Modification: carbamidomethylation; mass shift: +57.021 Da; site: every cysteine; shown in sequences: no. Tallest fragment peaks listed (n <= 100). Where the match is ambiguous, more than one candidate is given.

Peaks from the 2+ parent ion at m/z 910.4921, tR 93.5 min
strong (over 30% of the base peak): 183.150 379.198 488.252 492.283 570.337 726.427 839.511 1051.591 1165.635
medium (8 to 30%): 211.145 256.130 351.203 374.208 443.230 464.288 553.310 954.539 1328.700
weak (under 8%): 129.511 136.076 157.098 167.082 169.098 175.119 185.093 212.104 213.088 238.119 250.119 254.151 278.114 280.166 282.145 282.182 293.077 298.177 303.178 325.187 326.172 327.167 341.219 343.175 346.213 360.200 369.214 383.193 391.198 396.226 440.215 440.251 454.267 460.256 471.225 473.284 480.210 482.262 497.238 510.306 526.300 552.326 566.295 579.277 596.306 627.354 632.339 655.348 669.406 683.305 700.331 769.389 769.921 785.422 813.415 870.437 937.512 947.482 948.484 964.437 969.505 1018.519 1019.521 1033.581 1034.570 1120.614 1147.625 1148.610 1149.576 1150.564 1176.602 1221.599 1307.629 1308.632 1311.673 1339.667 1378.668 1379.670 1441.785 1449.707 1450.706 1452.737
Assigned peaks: 136.076 is imm Y; 157.098 is internal GV; 175.119 is y1+; 183.150 is internal IP-CO; 211.145 is internal IP; 212.104 is internal NP; 213.088 is internal PD; 250.119 is internal YN-CO; 254.151 is a3+; 278.114 is internal YN; 282.145 is b3+; 303.178 is y2+; 326.172 is internal PDI; 343.175 is y3-NH3+; 351.203 is a4+; 360.200 is y3+; 374.208 is internal PLY; 379.198 is b4+; 383.193 is internal PDIG; 391.198 is internal LYN; 396.226 is internal PLGQ; 440.215 is internal NPDI; 464.288 is a5+; 473.284 is y4+; 482.262 is internal PDIGV; 488.252 is internal PLYN; 492.283 is b5+; 526.300 is y10++; 553.310 is y5-NH3+; 570.337 is y5+; 627.354 is a6+; 655.348 is b6+; 669.406 is y6+; 700.331 is internal PLYNPD; 726.427 is y7+; 769.389 is b7+; 769.921 is y14++; 839.511 is y8+; 937.512 is y9-NH3+; 954.539 is y9+; 964.437 is b9-NH3+; 1033.581 is y10-H2O+; 1034.570 is y10-NH3+; 1051.591 is y10+; 1147.625 is y11-H2O+; 1148.610 is y11-NH3+; 1165.635 is y11+; 1311.673 is y12-NH3+; 1328.700 is y12+; 1441.785 is y13+
Ranked matches:
1. (-17.03)-QGIPLYNPDIGVPLGQR (confidence 99%)
Modified residues: cyclisation to pyroglutamate on the N-terminus
Chemical formula: C83H130N22O24
Theoretical neutral mass: 1818.9628 Da
Error: +3.7 ppm
Bond coverage: 14 of 16
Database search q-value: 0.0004
Neutral mass: 1818.970 Da
Likely co-fragmented peptide: SPAIAASAMATLDELSGGR, charge 2, m/z 909.46; its peaks: 185.093 is b2+; 256.130 is b3+; 369.214 is b4+; 440.251 is b5+; 947.482 is y9+; 1018.519 is y10+; 1307.629 is y13+; 1378.668 is y14+; 1449.707 is y15+

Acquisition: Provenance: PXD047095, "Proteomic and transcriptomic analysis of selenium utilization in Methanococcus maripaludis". The material is from Methanococcus maripaludis. Sample details: strain: JJ (DSM 2067); genome: CP026606; material: cells; medium: McSe medium. Enzyme used for proteolysis: trypsin. The measurements used Q Exactive as the mass spectrometer and HCD for fragmentation.